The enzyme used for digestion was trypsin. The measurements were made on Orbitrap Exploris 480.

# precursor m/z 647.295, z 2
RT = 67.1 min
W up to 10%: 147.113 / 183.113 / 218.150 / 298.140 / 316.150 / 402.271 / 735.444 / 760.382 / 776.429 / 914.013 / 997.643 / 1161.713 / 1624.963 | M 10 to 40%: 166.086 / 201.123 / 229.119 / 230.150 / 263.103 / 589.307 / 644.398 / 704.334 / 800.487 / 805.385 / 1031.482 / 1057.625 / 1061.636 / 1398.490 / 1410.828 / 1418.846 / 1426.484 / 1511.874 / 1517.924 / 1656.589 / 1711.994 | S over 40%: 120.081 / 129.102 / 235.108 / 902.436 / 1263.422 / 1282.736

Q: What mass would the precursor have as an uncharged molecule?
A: M = (m/z − 1.00728) × 2 = 1292.575 Da.

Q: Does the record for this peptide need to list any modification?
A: Nope.

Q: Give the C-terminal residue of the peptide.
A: R (arginine).

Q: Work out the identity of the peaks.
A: immonium F = 120.081 | a_2 = 235.108 | b_2 = 263.103 | y_4 = 589.307 | y_5 = 704.334 | y_6 = 805.385 | y_7 = 902.436 | y_8 = 1031.482

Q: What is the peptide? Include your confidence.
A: DFEPTDWLDR, probability 0.90
Probably mixed in: LDSLTKPQGSLGVLEALAK [z=3] - y_1 = 147.113 | y_2 = 218.150 | b_2 = 229.119 | b_3 = 316.150 | y_4 = 402.271 | y_6 = 644.398 | y_8 = 800.487 | y_11 = 1057.625 | y_13 = 1282.736 | y_14 = 1410.828 | y_15 = 1511.874 | y_16 = 1624.963 | y_17 = 1711.994